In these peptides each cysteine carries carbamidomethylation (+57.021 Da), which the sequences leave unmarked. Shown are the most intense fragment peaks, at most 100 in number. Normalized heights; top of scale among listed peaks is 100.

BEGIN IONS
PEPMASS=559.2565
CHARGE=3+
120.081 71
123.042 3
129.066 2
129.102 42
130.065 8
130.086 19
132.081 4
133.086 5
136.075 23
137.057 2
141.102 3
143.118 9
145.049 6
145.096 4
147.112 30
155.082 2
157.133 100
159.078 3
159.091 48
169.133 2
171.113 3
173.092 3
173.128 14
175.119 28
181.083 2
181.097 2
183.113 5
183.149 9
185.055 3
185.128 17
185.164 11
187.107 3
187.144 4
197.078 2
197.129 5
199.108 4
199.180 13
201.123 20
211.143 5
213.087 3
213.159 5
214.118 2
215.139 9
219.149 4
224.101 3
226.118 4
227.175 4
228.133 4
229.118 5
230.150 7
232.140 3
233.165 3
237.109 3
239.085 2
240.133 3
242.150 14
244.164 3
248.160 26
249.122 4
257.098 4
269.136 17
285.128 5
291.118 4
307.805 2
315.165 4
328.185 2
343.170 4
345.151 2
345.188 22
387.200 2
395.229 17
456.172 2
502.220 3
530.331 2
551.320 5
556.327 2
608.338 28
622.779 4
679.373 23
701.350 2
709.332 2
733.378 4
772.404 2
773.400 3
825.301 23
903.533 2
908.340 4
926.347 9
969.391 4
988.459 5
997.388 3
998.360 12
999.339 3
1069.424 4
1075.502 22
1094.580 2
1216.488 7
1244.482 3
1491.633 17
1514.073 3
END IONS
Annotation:
- y1, 147.112
- y2, 248.160
- y3, 395.229
- y5, 551.320
- y6, 608.338
- y7, 679.373
- y10, 988.459
- y11, 1075.502
- y14, 1491.633
- b2, 185.128
- b7, 825.301
- b8, 926.347
- b9, 997.388
- y1-H2O, 129.102
- y1-NH3, 130.086
- y2-H2O, 230.150
- y8-NH3, 733.378
- y12-NH3(2+), 622.779
- b8-H2O, 908.340
- a2, 157.133
- a9, 969.391
- AG internal, 129.066
- TA-CO internal, 145.096
- TA-H2O internal, 155.082
- TA internal, 173.092
- ID-CO internal, 201.123
- GGV internal, 214.118
- ID internal, 229.118
- FT internal, 249.122
- Imm-F, 120.081
- Imm-W, 159.091
Assignment: AIDDWSDTAAGGVFTK with a sodium ion in place of a proton (+21.982 Da) (unlocalised) (90%)
Neutral mass: 1674.748 Da

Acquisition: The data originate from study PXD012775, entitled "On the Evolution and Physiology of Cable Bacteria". Biological source: Candidatus Electronema. Conditions of this sample: material: freshwater sediment enrichment lysate. Enzyme used for proteolysis: trypsin. Recorded on Q Exactive. Multiply charged fragments may be listed at their singly charged m/z, since the data were charge-deconvoluted.